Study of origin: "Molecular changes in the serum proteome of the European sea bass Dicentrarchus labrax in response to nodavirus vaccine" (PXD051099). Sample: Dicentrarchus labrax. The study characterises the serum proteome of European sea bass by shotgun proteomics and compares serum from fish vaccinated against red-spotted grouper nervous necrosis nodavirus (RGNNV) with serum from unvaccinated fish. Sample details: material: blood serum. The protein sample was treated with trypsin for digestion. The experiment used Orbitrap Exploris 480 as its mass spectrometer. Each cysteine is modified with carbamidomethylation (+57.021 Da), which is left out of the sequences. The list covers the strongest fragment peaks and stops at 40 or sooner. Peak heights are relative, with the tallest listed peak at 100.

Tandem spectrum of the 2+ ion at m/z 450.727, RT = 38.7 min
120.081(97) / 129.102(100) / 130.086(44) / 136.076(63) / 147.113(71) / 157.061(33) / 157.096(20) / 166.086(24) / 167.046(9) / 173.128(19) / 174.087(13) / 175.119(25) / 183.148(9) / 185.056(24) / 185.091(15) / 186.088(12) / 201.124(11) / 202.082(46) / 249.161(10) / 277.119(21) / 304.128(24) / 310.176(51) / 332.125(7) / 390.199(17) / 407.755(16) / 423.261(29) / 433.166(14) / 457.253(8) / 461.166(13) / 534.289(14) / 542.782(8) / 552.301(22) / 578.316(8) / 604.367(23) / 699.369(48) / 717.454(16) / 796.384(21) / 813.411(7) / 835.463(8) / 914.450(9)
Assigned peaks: y1 (147.11), y2 (310.18), y3 (423.26), y4 (552.30), y5 (699.37), y6 (813.41), b2 (202.08), y1-H2O (129.10), y1-NH3 (130.09), y4-H2O (534.29), y6-NH3 (796.38), b2-NH3 (185.06), b3-NH3 (332.13), b4-NH3 (461.17), a2 (174.09), internal FE (277.12), internal FEL (390.20), F immonium (120.08), Y immonium (136.08)
Sequence: SNFELYK (confidence 0.99)
Modified residues: none
Formula: C42H61N9O13
Matched intensity: 69%
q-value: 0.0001
Protein's organism: Dicentrarchus labrax
Observed mass: 899.439 Da
Residues the ladder does not order: none